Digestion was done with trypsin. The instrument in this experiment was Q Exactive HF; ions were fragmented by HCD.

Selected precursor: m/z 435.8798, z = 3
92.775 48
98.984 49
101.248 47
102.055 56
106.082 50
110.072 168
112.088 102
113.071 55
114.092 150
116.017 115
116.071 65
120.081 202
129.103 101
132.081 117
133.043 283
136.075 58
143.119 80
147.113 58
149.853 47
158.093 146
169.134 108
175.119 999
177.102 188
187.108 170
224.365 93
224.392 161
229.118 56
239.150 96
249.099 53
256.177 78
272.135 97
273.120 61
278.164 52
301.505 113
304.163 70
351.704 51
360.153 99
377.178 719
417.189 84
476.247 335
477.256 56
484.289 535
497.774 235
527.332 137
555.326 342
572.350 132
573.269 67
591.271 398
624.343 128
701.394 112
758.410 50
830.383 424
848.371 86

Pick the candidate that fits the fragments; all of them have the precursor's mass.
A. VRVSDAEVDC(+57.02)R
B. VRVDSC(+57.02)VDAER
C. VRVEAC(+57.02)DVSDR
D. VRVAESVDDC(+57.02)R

Candidate C: VRVEAC(+57.02)DVSDR.

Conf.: 0.99
Labelled peaks: 175.12 y1; 377.18 y3; 476.25 y4; 591.27 y5; 256.18 b2; 484.29 b4; 555.33 b5; 278.16 b5++; 830.38 b7; 158.09 y1-NH3; 272.14 y2-H2O; 273.12 y2-NH3; 360.15 y3-NH3; 573.27 y5-H2O; 239.15 b2-NH3; 527.33 a5; 187.11 internal VS; 229.12 internal VE; 102.06 immonium E; 112.09 immonium R-NH3; 133.04 immonium C(cam)